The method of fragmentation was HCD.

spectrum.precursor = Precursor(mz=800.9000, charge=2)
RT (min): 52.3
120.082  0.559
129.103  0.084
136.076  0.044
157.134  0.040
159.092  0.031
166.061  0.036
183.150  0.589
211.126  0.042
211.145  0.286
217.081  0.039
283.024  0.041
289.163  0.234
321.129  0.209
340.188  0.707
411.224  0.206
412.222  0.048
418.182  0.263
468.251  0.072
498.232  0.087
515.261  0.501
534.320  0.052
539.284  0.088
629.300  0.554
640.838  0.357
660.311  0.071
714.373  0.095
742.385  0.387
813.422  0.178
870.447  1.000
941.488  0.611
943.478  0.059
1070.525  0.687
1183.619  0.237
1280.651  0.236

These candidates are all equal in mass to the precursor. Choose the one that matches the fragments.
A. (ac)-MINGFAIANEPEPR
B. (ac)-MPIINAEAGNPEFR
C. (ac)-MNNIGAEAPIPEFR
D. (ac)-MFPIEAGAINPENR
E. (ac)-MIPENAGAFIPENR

Pick D, (ac)-MFPIEAGAINPENR. Matched ions (b and y): 1 for A, 1 for B, 1 for C, 15 for D and 3 for E.

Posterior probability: 90%
Ions assigned: immonium F at 120.08, int(PI-CO) at 183.15, int(PI) at 211.15, y2 at 289.16, b2 at 321.13, int(PIE) at 340.19, int(PIEA) at 411.22, b3 at 418.18, int(PIEAG) at 468.25, y4-NH3 at 498.23, y4 at 515.26, int(PIEAGA) at 539.28, y5 at 629.30, y12 2+ at 640.84, b5 at 660.31, y13 2+ at 714.37, y6 at 742.39, y7 at 813.42, y8 at 870.45, y9 at 941.49, y10 at 1070.53, y11 at 1183.62, y12 at 1280.65